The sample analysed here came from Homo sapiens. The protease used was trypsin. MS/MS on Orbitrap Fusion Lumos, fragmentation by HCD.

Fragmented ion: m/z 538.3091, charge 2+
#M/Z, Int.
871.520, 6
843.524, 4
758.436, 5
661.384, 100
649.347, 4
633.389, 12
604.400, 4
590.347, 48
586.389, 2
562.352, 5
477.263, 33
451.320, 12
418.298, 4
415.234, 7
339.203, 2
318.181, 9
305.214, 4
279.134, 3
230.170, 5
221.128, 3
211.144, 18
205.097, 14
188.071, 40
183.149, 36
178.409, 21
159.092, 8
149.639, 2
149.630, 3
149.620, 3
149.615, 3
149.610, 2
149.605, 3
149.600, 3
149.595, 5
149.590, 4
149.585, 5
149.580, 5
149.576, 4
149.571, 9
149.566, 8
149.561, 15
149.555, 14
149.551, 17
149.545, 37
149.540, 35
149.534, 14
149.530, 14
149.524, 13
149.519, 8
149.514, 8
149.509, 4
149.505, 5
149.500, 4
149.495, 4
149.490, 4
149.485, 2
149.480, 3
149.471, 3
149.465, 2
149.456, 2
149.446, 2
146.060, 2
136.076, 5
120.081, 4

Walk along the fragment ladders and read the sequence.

The precursor m/z of 538.3091 at charge 2+ translates to a neutral mass of 1074.604 Da.

y ladder from the C-terminus, baseline water + proton = 19.018:
y1 205.097: +186.079 = W
y2 318.181: +113.084 = L/I
y3 415.234: +97.053 = P
Subtracting the last y ion from MH+: 660.38 = a stretch that the mass alone does not identify

b series, read from the N-terminus, starting from a proton (1.007):
b2 477.263: +476.256 = a gap that fits D + G, after taking off the terminal +304.21 (order open)
b3 590.347: +113.084 = L/I
b4 661.384: +71.037 = A
b5 758.436: +97.052 = P
b6 871.520: +113.084 = L/I
What remains between the final b ion and the whole peptide (MH+, less water)? 186.08 = W

Putting the steps together: (476.256 Da)LAPLW. This is not a full sequence. Mass does not tell L from I, so L stands for either.

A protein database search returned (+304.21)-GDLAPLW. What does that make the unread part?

476.256 Da is (+304.21)-GD, whose residues add up to 476.256.
The peptide's calculated mass is 1074.603 Da.

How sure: highly likely
Labelled peaks: b4 (661.384); b3 (590.347); b2 (477.263); y1 (205.097); a4 (633.389); y2 (318.181); imm W (159.092); y3 (415.234); b6 (871.520); a3 (562.352); b5 (758.436); a6 (843.524); cleaved tag (305.214)